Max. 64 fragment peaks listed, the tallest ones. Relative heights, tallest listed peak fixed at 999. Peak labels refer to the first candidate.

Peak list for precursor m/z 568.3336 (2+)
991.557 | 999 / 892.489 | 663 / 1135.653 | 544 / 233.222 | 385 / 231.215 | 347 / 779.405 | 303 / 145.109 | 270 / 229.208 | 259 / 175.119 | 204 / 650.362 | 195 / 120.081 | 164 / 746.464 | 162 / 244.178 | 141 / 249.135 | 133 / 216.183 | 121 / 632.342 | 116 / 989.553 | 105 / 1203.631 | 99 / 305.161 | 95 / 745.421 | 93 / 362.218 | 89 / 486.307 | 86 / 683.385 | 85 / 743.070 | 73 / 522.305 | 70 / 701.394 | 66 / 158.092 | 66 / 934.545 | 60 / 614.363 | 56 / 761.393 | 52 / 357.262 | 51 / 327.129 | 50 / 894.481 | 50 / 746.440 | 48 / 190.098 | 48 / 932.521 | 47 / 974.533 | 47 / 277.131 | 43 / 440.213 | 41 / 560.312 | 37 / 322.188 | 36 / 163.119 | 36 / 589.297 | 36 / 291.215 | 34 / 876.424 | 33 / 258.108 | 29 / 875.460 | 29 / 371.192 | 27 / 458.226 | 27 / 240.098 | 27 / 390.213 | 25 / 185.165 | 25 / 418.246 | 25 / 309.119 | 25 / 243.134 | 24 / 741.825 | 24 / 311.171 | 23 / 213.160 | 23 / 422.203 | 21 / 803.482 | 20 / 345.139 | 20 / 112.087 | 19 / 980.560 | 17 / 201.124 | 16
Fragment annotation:
175.119,y1 +R
322.188,y2 +F
522.305,y4 +SL
650.362,y5 +Q
779.405,y6 +E
892.489,y7 +I
244.178,b1 +(itraq4)-V
357.262,b2 +I
486.307,b3 +E
614.363,b4 +Q
701.394,b5 +S
158.092,y1-NH3
305.161,y2-NH3
418.246,y3-NH3
761.393,y6-H2O
875.460,y7-NH3
683.385,b5-H2O
216.183,a1
1135.653,precursor
327.129,EQS-H2O internal
345.139,EQS internal
371.192,IEQ internal
458.226,IEQS internal
112.087,R-NH3 immonium
120.081,F immonium
145.109,tag ion
Call: (itraq4)-VIEQSLFR [99%]
PTMs: an iTRAQ 4-plex tag on the N-terminus | Chemical formula: C49[13C]3H86N13[15N]O14 | Monoisotopic mass: 1134.6519 Da | Precursor error: +0.7 ppm | Intensity explained: 48% | Backbone bonds with an ion: 7 of 7 | Protein match: DNA 3'-5' helicase (uvrD, A0AB74EC04) | Protein positions: 365-372 | Order taken from the database: none

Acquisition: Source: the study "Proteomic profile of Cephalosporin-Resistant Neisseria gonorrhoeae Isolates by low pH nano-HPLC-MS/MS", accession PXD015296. The origin of the sample is Neisseria gonorrhoeae. Experimental condition: material: cells; medium: GC agar; time: 20 h growth; extract: whole-cell lysate, tryptic peptides; itraq channels: reference strain ATCC 49226 (114) and three cephalosporin-resistant clinical isolates (115, 116, 117). Cleavage enzyme: trypsin. Mass spectrometer: Q Exactive.